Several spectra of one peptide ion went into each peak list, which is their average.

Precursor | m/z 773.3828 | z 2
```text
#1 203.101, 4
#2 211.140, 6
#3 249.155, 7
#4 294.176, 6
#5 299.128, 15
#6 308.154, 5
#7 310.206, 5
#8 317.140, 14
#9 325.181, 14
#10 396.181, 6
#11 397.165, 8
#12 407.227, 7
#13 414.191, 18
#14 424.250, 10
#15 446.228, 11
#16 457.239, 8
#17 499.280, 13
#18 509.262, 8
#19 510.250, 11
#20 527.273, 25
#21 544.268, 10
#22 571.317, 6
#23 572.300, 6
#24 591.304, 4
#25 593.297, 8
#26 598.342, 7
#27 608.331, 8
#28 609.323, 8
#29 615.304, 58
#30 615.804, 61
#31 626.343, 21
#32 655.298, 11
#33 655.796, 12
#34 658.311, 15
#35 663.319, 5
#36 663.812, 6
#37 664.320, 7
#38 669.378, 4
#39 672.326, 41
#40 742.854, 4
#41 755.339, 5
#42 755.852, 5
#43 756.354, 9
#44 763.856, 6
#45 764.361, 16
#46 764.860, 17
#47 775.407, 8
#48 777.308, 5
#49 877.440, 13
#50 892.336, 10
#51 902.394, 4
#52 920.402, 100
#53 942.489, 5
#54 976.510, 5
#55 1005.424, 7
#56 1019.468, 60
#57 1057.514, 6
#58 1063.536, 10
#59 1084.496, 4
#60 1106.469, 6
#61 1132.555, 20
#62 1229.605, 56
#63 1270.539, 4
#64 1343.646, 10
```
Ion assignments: y(2) +FK at 294.176, y(3) +Y at 457.239, y(4) +S at 544.268, y(5) +N at 658.311, y(7) +FD at 920.402, y(8) +V at 1019.468, y(9) +L at 1132.555, y(10) +P at 1229.605, y(10)++ at 615.304, y(11) +N at 1343.646, y(11)++ at 672.326, b(2) +TT at 203.101, b(3) +N at 317.140, b(4) +P at 414.191, b(5) +L at 527.273, b(6) +V at 626.343, y(7)-H2O at 902.394, y(11)-H2O++ at 663.319, y(11)-NH3++ at 663.812, b(3)-H2O at 299.128, b(4)-H2O at 396.181, b(4)-NH3 at 397.165, b(5)-H2O at 509.262, b(6)-H2O at 608.331, b(6)-NH3 at 609.323, a(5) at 499.280, a(6) at 598.342, prec-H2O++ at 764.361, prec-NH3++ at 764.860, internal PL at 211.140, internal PLV at 310.206, internal NPL at 325.181, internal NPLV at 424.250, internal PLVFD at 572.300, y(10)++ M+1 at 615.804, y(11)-NH3++ M+1 at 664.320
Peptide candidates:
#1 TTNPLVFDNSYFK	0.99
Modifications: none
Calculated mass: 1544.7511 Da
Cleavages seen: 9 of 12
Stretches of unproven order: F7-D8, F12-K13

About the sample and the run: The sample was obtained from Zea mays. Fragmentation by CID.